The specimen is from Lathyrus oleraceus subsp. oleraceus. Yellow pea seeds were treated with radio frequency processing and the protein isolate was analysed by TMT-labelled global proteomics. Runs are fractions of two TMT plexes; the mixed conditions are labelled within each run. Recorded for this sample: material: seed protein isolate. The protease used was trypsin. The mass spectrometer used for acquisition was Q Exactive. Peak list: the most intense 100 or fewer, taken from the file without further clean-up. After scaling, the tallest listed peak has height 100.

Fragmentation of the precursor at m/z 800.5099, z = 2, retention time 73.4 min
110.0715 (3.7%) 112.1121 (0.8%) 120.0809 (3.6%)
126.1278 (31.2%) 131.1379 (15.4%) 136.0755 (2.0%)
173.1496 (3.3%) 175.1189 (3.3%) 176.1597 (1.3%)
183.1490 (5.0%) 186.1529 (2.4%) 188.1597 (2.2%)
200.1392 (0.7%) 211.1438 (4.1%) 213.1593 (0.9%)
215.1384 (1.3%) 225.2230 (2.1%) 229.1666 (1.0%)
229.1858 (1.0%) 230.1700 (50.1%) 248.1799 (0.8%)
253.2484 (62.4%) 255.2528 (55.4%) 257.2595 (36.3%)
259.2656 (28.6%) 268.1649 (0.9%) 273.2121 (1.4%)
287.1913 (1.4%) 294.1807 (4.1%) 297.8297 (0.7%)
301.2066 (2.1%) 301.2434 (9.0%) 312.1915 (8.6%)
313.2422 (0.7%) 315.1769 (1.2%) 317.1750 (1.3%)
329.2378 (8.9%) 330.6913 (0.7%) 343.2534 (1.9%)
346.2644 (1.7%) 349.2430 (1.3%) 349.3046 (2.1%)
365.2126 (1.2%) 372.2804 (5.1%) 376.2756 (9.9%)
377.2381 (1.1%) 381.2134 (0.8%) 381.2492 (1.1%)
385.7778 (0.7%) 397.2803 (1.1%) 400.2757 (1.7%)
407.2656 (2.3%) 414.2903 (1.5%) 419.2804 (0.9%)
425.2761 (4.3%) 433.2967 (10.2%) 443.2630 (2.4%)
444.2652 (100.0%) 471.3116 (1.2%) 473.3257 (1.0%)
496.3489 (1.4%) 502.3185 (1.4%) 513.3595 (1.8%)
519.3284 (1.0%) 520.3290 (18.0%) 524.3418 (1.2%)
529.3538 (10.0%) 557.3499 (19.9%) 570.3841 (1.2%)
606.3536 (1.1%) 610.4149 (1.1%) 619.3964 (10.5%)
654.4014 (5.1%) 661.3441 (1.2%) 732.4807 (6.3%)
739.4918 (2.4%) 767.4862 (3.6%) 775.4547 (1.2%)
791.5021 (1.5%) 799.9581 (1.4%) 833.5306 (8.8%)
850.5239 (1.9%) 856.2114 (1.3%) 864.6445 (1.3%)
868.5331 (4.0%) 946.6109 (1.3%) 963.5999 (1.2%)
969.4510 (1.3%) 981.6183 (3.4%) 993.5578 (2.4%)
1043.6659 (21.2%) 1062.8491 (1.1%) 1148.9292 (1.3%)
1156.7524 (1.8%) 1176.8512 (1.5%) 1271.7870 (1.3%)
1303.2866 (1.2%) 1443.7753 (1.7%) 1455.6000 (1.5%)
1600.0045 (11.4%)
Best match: [TMT6plex]-VDIPITLVSGK[TMT6plex]
Confidence in the match: 99%
Intensity explained: 59% | Bond coverage: 10 of 10 | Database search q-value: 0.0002 | Neutral mass: 1599.005 Da
Peak labels:
| m/z | ion |
|---|---|
| 444.2652 | b2 |
| 230.1700 | tag ion |
| 126.1278 | reporter ion |
| 1043.6659 | y8 |
| 557.3499 | b3 |
| 520.3290 | y3 |
| 131.1379 | reporter ion |
| 1600.0045 | precursor |
| 619.3964 | y4 |
| 433.2967 | y2 |
| 529.3538 | a3 |
| 376.2756 | y1 |
| 301.2434 | a1 |
| 329.2378 | b1 |
| 833.5306 | y6 |
| 312.1915 | int. PIT |
| 732.4807 | y5 |
| 654.4014 | b4 |
| 183.1490 | int. IP-CO |
| 425.2761 | int. IPIT |
| 294.1807 | int. PIT-H2O |
| 211.1438 | int. IP |
| 868.5331 | b6 |
| 767.4862 | b5 |
| 981.6183 | b7 |
| 739.4918 | a5 |
| 850.5239 | b6-H2O |
| 1156.7524 | y9 |
| 791.5021 | precursor-H2O 2+ |
| 502.3185 | y3-H2O |
| 1271.7870 | y10 |
| 946.6109 | y7 |
| 215.1384 | int. IT |
| 963.5999 | b7-H2O |
| 524.3418 | int. PITLV |
| 213.1593 | int. LV |